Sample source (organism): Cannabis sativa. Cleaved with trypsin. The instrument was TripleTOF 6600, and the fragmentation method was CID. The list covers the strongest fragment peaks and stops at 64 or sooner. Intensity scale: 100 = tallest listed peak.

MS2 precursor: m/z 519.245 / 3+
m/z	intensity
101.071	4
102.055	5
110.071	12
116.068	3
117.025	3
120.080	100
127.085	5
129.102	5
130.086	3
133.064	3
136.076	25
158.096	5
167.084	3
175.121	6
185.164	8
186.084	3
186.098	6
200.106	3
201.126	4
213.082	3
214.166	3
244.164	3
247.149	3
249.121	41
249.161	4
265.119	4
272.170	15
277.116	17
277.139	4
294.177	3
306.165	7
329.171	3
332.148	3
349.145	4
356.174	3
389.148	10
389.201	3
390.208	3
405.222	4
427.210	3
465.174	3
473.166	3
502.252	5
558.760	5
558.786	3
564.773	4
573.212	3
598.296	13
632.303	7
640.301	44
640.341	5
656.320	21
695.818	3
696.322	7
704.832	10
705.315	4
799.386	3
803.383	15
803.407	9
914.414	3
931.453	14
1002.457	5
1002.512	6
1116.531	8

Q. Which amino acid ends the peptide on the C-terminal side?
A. The residue is arginine (R).

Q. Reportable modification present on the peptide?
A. No modifications to list.

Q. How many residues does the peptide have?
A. 12 residues.

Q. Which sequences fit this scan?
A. FEYNAQFHNVMR (prob. 99%)

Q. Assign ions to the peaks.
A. 101.071 Imm-Q, 102.055 Imm-E, 110.071 Imm-H, 120.080 Imm-F, 136.076 Imm-Y, 175.121 y(1), 249.121 a(2), 277.116 b(2), 306.165 y(2), 405.222 y(3), 502.252 y(4)-NH3, 640.301 y(10)²⁺, 656.320 y(5), 695.818 y(11)-H2O²⁺, 696.322 y(11)-NH3²⁺, 704.832 y(11)²⁺, 803.407 y(6), 914.414 y(7)-NH3, 931.453 y(7), 1002.512 y(8), 1116.531 y(9)

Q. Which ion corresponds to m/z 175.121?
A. The identity of the m/z 175.121 peak is y(1): the last residue (R), charge 1+.

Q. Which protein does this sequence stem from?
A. Phytocyanin domain-containing protein (LOC115722933, A0A803Q2B7), residues 56 to 67 (not unique: other genes encoding it, 2).